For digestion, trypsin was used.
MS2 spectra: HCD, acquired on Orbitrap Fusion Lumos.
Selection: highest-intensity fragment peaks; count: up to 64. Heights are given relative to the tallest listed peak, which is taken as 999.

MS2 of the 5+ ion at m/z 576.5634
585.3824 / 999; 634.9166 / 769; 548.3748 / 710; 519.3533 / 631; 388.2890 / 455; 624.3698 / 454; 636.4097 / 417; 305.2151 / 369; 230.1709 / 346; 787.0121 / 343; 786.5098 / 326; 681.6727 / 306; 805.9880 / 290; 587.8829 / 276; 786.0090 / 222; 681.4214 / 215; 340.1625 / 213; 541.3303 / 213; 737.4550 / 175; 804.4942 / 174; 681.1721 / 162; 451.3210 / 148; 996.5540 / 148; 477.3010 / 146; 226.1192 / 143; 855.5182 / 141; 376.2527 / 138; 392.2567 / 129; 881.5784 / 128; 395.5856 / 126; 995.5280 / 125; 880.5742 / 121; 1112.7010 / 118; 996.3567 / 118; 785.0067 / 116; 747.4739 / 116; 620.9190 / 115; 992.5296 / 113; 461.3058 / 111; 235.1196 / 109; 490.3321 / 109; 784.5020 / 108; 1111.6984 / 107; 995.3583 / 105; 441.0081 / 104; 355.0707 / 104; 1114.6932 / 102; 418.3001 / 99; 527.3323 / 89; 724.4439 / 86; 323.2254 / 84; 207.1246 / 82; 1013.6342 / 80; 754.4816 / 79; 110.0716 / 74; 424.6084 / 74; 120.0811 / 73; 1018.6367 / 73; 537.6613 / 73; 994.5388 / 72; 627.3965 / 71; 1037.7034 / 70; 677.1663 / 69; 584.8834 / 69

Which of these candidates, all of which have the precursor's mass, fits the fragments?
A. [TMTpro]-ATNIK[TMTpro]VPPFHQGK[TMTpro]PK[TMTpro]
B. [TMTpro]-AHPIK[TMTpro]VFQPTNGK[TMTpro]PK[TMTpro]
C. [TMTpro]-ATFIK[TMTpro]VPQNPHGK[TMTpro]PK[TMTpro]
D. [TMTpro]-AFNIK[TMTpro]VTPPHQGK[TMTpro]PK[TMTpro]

Chosen: C ([TMTpro]-ATFIK[TMTpro]VPQNPHGK[TMTpro]PK[TMTpro]).

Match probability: 99%
Annotated peaks: {"imm. H": 110.0716, "imm. F": 120.0811, "internal-PH-CO": 207.1246, "internal-PQ": 226.1192, "internal-PH": 235.1196, "whole tag": 305.2151, "internal-PQN": 340.1625, "b1": 376.2527, "y5^3": 392.2567, "y6^3": 424.6084, "y1": 451.3210, "b2": 477.3010, "internal-GK[TMTpro]": 490.3321, "y4^2": 519.3533, "y9^3": 537.6613, "y2": 548.3748, "b5^2": 585.3824, "y5^2": 587.8829, "b3": 624.3698, "internal-HGK[TMTpro]": 627.3965, "b6^2": 634.9166, "y6^2": 636.4097, "internal-PHGK[TMTpro]": 724.4439, "b4": 737.4550, "b8^2": 747.4739, "b9^2": 804.4942, "y9^2": 805.9880, "y10^2": 855.5182, "y4": 1037.7034}